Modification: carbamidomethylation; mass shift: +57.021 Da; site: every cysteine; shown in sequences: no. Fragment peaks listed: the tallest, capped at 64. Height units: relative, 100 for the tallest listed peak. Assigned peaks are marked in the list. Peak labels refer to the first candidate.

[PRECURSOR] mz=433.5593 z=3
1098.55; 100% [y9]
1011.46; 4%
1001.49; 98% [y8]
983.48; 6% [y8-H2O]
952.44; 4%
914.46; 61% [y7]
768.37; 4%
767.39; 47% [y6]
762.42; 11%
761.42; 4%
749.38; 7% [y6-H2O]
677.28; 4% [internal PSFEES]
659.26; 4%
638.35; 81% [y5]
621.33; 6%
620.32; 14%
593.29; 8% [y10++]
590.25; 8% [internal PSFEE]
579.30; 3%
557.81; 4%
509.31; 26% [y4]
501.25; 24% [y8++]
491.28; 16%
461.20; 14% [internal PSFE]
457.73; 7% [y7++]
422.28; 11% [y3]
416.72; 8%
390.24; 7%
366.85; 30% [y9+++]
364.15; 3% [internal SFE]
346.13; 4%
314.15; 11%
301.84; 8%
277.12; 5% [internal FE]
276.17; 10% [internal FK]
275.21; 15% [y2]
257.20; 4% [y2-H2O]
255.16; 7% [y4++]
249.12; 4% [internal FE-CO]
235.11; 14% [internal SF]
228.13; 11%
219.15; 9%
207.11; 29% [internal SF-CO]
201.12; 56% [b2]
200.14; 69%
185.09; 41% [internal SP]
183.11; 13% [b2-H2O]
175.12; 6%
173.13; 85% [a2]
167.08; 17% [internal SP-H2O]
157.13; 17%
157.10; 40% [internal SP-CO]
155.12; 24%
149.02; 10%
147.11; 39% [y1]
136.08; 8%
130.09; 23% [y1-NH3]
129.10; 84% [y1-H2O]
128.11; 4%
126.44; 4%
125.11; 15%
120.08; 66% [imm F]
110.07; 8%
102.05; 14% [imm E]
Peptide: LSPSFEESFKK
Match confidence: confident
Molecular formula: C60H91N13O19
Precursor error: +0.5 ppm
Bond coverage: 10 of 10
Protein match: Clustered mitochondria protein homolog (CLU1, A0A8S8ZTN5)
Location: 195-205
Stretches of unproven order: none

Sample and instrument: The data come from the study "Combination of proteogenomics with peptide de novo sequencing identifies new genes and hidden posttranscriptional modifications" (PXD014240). Origin (species): Sordaria macrospora. Sample details: strain: R19027 (wild type); genotype: wild type; genome: PRJNA391581; material: mycelium; time: 7 days; medium: BMM liquid medium; method: trypsin digestion, pH 8. Digestion enzyme: trypsin.